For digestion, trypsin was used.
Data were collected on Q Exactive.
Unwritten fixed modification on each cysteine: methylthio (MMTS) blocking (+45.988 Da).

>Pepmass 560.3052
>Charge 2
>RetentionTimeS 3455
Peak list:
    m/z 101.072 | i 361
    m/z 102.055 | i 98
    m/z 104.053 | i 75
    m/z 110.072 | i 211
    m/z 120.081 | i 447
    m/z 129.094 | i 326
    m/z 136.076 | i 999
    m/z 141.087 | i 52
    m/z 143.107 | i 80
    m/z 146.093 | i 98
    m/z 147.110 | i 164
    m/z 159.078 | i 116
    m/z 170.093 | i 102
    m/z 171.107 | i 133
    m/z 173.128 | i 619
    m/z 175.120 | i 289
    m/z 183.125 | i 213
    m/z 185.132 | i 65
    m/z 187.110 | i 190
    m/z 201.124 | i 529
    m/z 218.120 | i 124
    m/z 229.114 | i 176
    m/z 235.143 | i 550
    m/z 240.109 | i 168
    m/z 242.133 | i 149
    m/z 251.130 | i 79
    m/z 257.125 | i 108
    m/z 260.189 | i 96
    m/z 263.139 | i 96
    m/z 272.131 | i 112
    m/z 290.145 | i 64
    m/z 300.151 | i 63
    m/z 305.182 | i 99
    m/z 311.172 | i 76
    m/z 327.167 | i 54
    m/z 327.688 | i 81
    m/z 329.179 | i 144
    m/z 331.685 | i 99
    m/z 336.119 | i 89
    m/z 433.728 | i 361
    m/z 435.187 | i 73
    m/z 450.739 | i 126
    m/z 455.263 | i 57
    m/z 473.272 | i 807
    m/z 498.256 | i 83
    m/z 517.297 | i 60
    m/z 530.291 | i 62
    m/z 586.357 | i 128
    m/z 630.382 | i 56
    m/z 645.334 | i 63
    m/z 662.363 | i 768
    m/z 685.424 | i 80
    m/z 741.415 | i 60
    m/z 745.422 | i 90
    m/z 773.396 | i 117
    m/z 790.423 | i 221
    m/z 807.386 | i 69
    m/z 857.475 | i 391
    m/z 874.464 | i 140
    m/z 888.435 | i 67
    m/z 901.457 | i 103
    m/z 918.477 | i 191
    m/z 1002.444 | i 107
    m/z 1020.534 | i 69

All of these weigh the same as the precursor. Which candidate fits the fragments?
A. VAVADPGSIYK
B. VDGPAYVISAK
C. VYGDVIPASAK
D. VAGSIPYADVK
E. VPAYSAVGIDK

Candidate C.

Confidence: near certain
Fragment annotation: immonium Y 136.076, y5 473.272, a2 235.143, y2-NH3 201.124, y9 857.475, y6 586.357, y3 305.182, b2 263.139, YGD internal 336.119, y7 685.424, b4 435.187, y10 1020.534, y5-H2O 455.263, PASA internal 327.167